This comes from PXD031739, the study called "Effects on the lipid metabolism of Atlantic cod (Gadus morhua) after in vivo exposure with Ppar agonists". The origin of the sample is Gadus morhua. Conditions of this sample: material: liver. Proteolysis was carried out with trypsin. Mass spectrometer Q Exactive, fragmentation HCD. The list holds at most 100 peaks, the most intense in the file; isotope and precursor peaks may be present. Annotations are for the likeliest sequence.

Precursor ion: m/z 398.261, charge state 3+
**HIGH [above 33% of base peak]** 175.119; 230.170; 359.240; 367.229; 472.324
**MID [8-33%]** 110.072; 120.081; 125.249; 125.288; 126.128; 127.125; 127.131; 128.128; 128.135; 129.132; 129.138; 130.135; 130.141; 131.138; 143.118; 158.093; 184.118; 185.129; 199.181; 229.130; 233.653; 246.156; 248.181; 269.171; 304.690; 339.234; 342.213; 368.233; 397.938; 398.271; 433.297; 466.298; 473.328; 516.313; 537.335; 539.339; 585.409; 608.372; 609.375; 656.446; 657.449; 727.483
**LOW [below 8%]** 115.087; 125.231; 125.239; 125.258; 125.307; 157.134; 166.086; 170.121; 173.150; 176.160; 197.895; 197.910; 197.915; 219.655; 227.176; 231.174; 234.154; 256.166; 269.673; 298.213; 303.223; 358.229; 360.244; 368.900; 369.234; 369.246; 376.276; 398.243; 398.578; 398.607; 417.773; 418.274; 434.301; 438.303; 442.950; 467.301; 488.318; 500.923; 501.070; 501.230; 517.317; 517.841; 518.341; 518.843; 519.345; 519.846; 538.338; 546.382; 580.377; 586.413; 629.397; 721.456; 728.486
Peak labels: y1 +R at 175.119; y2 +A at 246.156; y3 +L at 359.240; y4 +I at 472.324; y5 +L at 585.409; y6 +A at 656.446; y7 +A at 727.483; b1 +[TMT6plex]-H at 367.229; b1++ at 184.118; b2 +V at 466.298; b2++ at 233.653; b3 +A at 537.335; b3++ at 269.171; b4 +A at 608.372; b4++ at 304.690; b5 +L at 721.456; b6++ +I at 417.773; y1-NH3 at 158.093; y2-NH3 at 229.130; y3-NH3 at 342.213; a1 at 339.234; a2 at 438.303; a4 at 580.377; internal AL-CO at 157.134; internal AL at 185.129; internal LI-CO at 199.181; internal LI at 227.176; internal AAL at 256.166; internal ALI at 298.213; Imm-H at 110.072; cleaved tag at 230.170; tag reporter at 126.128; tag reporter at 127.125; tag reporter at 127.131; tag reporter at 128.128; tag reporter at 128.135; tag reporter at 129.132; tag reporter at 129.138; tag reporter at 130.135; tag reporter at 130.141; tag reporter at 131.138; cleaved tag isotope at 231.174; b2++ isotope at 234.154; b3++ isotope at 269.673; y3 isotope at 360.244; b1 isotope at 368.233; b1 2nd isotope at 369.234; b6++ isotope at 418.274; b2 isotope at 467.301; y4 isotope at 473.328; b3 isotope at 538.338; y5 isotope at 586.413; b4 isotope at 609.375; y6 isotope at 657.449; y7 isotope at 728.486
Possible identities: {"[TMT6plex]-HVAALILAR": "99%"}
Modified residues: a TMT 6/10/11-plex tag on the N-terminus; Chemical formula: C52[13C]4H98N15[15N]O12; Calculated mass: 1191.7655 Da; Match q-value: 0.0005; Species: Gadus morhua; Measured neutral mass: 1191.761 Da